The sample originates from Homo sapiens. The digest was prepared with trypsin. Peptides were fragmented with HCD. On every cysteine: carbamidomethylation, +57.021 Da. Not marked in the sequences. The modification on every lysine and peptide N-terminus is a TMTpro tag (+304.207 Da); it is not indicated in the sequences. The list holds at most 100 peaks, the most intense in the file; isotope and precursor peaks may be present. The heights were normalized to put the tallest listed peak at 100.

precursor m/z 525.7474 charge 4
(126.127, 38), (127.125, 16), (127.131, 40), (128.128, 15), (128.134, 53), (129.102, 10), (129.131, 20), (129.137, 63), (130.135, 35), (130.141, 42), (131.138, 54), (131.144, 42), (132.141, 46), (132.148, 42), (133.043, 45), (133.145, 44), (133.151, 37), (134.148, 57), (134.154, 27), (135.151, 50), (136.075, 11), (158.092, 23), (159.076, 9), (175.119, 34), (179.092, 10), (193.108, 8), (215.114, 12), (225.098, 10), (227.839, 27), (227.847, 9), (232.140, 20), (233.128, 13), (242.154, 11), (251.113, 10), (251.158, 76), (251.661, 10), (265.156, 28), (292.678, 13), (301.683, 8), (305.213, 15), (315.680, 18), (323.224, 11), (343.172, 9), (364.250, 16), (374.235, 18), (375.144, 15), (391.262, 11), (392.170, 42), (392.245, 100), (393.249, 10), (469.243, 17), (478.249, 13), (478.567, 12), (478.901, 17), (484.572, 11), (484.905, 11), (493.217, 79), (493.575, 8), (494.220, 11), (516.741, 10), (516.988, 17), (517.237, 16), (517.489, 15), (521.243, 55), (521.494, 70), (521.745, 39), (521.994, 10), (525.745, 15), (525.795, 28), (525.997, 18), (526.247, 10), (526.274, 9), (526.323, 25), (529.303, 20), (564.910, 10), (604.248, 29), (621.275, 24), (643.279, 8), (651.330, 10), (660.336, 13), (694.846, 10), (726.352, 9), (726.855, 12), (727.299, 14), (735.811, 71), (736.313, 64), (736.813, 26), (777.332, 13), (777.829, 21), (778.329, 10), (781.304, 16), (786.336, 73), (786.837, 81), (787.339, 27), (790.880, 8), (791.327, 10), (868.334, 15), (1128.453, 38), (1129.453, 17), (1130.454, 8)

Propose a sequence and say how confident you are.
{"SHTGERPYSCQTCGR": "confident"}

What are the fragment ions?
reporter ion (126.127) | reporter ion (127.125) | reporter ion (127.131) | reporter ion (128.128) | reporter ion (128.134) | reporter ion (129.131) | reporter ion (129.137) | reporter ion (130.135) | reporter ion (130.141) | reporter ion (131.138) | reporter ion (131.144) | reporter ion (132.141) | reporter ion (132.148) | imm(C(cam)) (133.043) | reporter ion (133.145) | reporter ion (133.151) | reporter ion (134.148) | reporter ion (134.154) | reporter ion (135.151) | imm(Y) (136.075) | y1-NH3 (158.092) | TG internal (159.076) | y1 (175.119) | y2-NH3 (215.114) | y2 (232.140) | b2++ (265.156) | cleaved tag (305.213) | b3++ (315.680) | GER internal (343.172) | a1 (364.250) | y3-NH3 (375.144) | y3 (392.170) | b1 (392.245) | b1 13C (393.249) | b6-NH3++ (478.249) | y4 (493.217) | y4 13C (494.220) | parent-H2O++++ (521.243) | parent-NH3++++ (521.494) | parent-NH3++++ 13C (521.745) | parent-NH3++++ 13C2 (521.994) | parent++++ (525.745) | parent++++ 13C (525.997) | parent++++ 13C2 (526.247) | b2 (529.303) | y5-NH3 (604.248) | y5 (621.275) | b9-H2O++ (651.330) | b9++ (660.336) | y12-NH3++ (727.299) | y12++ (735.811) | y12++ 13C (736.313) | y12++ 13C2 (736.813) | y13-H2O++ (777.332) | y13-NH3++ (777.829) | y13-NH3++ 13C (778.329) | y6 (781.304) | y13++ (786.336) | y13++ 13C (786.837) | y13++ 13C2 (787.339) | y7 (868.334) | y9 (1128.453) | y9 13C (1129.453) | y9 13C2 (1130.454)